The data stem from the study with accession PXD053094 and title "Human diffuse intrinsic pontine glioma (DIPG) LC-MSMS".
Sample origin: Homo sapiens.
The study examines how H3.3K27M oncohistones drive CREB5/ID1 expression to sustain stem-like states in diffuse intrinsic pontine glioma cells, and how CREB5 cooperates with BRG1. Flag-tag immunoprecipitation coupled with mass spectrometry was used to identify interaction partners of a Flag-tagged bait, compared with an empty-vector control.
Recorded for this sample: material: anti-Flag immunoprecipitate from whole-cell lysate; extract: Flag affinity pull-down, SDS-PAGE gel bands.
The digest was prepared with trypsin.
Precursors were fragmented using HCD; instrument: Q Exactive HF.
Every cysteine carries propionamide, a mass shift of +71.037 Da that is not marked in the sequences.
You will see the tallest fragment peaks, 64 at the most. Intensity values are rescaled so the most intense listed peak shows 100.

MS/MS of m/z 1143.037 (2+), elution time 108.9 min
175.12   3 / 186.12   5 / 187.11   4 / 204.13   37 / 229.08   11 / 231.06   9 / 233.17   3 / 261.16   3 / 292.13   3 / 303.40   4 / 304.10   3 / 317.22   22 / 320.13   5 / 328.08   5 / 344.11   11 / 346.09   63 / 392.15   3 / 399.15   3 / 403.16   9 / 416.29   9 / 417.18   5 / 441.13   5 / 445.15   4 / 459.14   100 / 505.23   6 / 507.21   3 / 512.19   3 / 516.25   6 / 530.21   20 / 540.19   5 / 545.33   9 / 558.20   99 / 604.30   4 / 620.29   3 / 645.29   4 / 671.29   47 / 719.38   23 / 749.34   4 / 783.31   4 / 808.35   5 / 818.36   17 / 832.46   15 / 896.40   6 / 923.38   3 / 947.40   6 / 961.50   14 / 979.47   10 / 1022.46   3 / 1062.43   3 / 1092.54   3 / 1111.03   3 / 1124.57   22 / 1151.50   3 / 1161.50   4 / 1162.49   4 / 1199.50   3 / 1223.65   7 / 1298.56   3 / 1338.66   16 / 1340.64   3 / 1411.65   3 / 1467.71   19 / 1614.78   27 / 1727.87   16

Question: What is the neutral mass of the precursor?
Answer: 2284.059 Da; that is (m/z − 1.00728) times 2.

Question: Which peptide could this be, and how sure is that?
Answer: [Acetyl]-ADDDVLFEDVYELCEVIGK
Reliability: confident

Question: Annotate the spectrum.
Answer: y2 = 204.13 | y3 = 317.22 | y4 = 416.29 | y5 = 545.33 | y6 = 719.38 | y7 = 832.46 | y8 = 961.50 | y9 = 1124.57 | y10 = 1223.65 | y11 = 1338.66 | y12 = 1467.71 | y13 = 1614.78 | y14 = 1727.87 | b2 = 229.08 | b3 = 344.11 | b4 = 459.14 | b5 = 558.20 | b6 = 671.29 | b7 = 818.36 | b8 = 947.40 | b9 = 1062.43 | b10 = 1161.50 | y2-H2O = 186.12 | y2-NH3 = 187.11 | b4-H2O = 441.13 | b5-H2O = 540.19 | a5 = 530.21 | int. DD = 231.06 | int. LF-CO = 233.17 | int. LF = 261.16 | int. CE = 304.10 | int. DDD = 346.09 | int. FED = 392.15 | int. CEV = 403.16 | int. DDDV = 445.15 | int. LFED = 505.23 | int. EDVY = 507.21 | int. LCEV = 516.25

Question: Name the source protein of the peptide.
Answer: Peripheral plasma membrane protein CASK (CASK, O14936), residues 2 to 20.